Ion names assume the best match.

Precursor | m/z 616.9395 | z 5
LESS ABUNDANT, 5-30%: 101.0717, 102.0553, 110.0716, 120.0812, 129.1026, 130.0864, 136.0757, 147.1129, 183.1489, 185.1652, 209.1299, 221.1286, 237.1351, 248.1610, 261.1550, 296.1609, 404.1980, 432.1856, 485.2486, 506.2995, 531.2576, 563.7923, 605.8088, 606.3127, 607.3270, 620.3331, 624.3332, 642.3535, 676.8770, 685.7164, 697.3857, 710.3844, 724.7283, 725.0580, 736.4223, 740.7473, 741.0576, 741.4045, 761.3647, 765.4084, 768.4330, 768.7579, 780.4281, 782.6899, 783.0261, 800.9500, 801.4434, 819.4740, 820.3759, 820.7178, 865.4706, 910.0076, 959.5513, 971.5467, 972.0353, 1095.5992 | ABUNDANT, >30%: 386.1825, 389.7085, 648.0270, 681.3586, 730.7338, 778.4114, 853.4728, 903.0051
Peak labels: y_1 +K (147.1129), y_2 +T (248.1610), y_5 +NYV (624.3332), y_6 +G (681.3586), y_7 +P (778.4114), y_7++ (389.7085), y_13++ (736.4223), y_14++ +E (800.9500), b_3 +TFH (386.1825), b_4 +V (485.2486), b_10++ (563.7923), b_11++ +L (620.3331), b_12++ +L (676.8770), b_19++ (1095.5992), b_19+++ (730.7338), b_20+++ +L (768.4330), y_1-H2O (129.1026), y_1-NH3 (130.0864), a_2 (221.1286), int(HV) (237.1351), int(PGNY) (432.1856), int(PGNYV) (531.2576), immonium Q (101.0717), immonium E (102.0553), immonium H (110.0716), immonium F (120.0812), immonium Y (136.0757)
Shortlist:
* TFHVNSGNRLLLQEVRLPDLPGNYVTK	0.99
Chemical formula: C138H222N40O40 | Mass error: +1.4 ppm | Intensity explained: 55% | Bond coverage: 13 of 26 | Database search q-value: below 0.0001 | Protein: Pregnancy zone protein (Pzp, Q61838) | Protein positions: 1307-1333 | Taxon: Mus musculus

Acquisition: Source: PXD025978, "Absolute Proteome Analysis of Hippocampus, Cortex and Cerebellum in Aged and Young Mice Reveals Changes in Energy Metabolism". Taxon: Mus musculus. Sample details: strain: C57BL/10J; extract: SDS lysate, MED FASP LysC and trypsin digest. Enzyme: trypsin. Peptides were fragmented with HCD and the spectra were recorded on Q Exactive HF.